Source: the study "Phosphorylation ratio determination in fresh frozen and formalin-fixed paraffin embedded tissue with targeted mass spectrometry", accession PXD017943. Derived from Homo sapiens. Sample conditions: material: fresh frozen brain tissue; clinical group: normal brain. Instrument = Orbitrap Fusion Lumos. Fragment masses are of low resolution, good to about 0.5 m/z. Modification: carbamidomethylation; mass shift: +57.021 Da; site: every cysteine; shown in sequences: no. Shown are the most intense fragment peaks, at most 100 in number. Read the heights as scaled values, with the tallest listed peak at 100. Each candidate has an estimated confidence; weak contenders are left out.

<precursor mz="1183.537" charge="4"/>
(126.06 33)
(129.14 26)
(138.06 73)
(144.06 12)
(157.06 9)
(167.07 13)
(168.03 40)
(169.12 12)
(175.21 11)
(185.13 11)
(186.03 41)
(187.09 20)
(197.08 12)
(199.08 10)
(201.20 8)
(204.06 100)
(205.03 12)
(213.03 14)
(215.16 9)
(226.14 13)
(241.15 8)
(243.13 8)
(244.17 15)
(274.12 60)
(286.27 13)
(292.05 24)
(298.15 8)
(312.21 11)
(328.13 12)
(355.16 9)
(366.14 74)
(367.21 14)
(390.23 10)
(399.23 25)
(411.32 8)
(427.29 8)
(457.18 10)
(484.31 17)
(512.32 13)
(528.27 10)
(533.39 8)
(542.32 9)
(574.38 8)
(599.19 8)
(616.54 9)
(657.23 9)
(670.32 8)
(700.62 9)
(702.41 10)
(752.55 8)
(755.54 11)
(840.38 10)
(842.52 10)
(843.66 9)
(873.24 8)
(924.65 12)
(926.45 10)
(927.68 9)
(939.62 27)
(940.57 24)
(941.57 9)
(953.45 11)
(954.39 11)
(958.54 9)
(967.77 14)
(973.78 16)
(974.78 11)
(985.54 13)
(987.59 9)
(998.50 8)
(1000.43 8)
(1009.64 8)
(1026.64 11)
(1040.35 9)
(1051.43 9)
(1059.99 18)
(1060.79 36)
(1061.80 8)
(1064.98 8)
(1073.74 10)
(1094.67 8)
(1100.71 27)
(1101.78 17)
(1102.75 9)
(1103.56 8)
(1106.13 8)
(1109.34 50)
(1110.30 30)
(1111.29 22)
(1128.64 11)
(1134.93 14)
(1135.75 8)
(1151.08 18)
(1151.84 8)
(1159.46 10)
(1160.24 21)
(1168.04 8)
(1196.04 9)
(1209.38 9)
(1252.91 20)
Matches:
#1 GVELIKDTEDPDDEGEGEEGLSVTPSSPEGDS[Phospho]PKESPPEILSGAR [75%]
#2 GVELIKDTEDPDDEGEGEEGLSVTPSS[Phospho]PEGDSPKESPPEILSGAR [10%]
#3 GVELIKDTEDPDDEGEGEEGLSVTPSSPEGDSPKES[Phospho]PPEILSGAR [10%]
From protein: Protein phosphatase 1 regulatory subunit 3F (PPP1R3F, Q6ZSY5); Species: Homo sapiens
Annotated peaks under the best match:
175.21,y1
390.23,y4
616.54,y6
842.52,y8
939.62,y9
1026.64,y10
1060.79,y20^2
1109.34,y21^2
1209.38,y23^2
1252.91,y24^2
286.27,b3
399.23,b4
512.32,b5
755.54,b7
985.54,b9
1100.71,b10
1009.64,y10-NH3
129.14,a2
157.06,b2 or y1-H2O
1101.78,b10+i